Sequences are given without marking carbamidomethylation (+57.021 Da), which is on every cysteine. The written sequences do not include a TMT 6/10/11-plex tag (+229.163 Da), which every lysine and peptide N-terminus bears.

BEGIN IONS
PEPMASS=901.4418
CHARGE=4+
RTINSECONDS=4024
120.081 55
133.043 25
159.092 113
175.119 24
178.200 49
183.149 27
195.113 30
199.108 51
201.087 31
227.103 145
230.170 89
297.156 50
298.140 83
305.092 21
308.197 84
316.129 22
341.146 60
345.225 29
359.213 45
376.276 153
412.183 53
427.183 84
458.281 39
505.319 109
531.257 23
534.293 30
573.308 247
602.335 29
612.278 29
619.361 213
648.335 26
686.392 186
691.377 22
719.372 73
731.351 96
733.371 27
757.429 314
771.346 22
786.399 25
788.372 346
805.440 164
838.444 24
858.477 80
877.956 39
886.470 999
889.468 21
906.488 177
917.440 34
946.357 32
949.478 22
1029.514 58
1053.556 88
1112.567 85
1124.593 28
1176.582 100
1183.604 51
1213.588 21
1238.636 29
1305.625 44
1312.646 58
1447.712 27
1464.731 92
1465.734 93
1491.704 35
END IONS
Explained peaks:
  886.470 b6
  757.429 b5
  573.308 b3
  619.361 y3
  686.392 b4
  906.488 y5
  805.440 y4
  376.276 y1
  227.103 internal-EP
  159.092 W immonium
  505.319 y2
  1465.734 y10 iso1
  1464.731 y10
  230.170 tag ion
  1053.556 y6
  1112.567 b8
  308.197 internal-PPL
  427.183 internal-AEPE
  298.140 internal-AEP
  858.477 a6
  341.146 internal-PEN
  1312.646 b10
  120.081 F immonium
  412.183 internal-PENA
  199.108 internal-EP-CO
  1183.604 b9
  359.213 b1
  458.281 b2
  877.956 y13-NH3++
  201.087 internal-AE
  195.113 internal-PP
  534.293 internal-PPLPE
  1238.636 y8
  602.335 y3-NH3
  1124.593 y7
  1447.712 y10-NH3
  648.335 internal-PPLPEN
  133.043 C(cam) immonium
  889.468 y5-NH3
  305.092 internal-SGC
Potential peptides:
* EVDLAEPEAESGCSQPPLPENAFTWNEK, probability 0.99
PTMs: only the fixed ones
Explained intensity: 78%
Protein: Complement component C6 (C6, E9Q6D8)
Residues: 632-659
Residues the ladder does not order: P7-E8, S11-L18, P19-E20

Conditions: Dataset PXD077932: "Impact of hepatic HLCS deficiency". Species: Mus musculus. Sample conditions: run type: fraction series; material: liver; genotype: Hlcs floxed; time: 24 h fasted; tmt mix: eGFP-injected control and iCre-injected Hlcs liver knockout; fraction: 17. The protein sample was treated with trypsin for digestion. The measurements used Orbitrap Fusion Lumos as the mass spectrometer and HCD for fragmentation.